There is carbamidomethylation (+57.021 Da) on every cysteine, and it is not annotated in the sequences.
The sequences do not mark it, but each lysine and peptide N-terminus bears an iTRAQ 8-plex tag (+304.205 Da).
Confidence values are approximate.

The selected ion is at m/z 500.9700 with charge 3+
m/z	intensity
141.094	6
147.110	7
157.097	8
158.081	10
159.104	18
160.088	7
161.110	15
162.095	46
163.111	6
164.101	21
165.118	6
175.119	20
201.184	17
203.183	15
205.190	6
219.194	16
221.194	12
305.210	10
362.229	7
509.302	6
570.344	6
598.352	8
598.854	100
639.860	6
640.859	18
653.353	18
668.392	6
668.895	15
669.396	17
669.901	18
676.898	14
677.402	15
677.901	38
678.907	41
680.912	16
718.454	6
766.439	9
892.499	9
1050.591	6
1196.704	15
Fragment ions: 175.119 [y1]; 570.344 [y7++]; 362.229 [b1]; 509.302 [b2]; 653.353 [b4]; 766.439 [b5]; 718.454 [y3-NH3]; 305.210 [tag ion]
Best match: GFSGLQKR
Probability correct: 90%
Modified residues: only the fixed ones
Formula: C53[13C]14H113N19[15N]2O17
Theoretical neutral mass: 1499.9034 Da
Error: -10.1 ppm
Explained intensity: 13%
Order not shown by the fragments: S3-G4, Q6-K7

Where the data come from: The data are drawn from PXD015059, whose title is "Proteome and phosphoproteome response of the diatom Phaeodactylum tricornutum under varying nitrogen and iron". Sample: Phaeodactylum tricornutum. The sample: material: cells. The proteins underwent trypsin digestion. The spectra were recorded on LTQ Orbitrap Velos.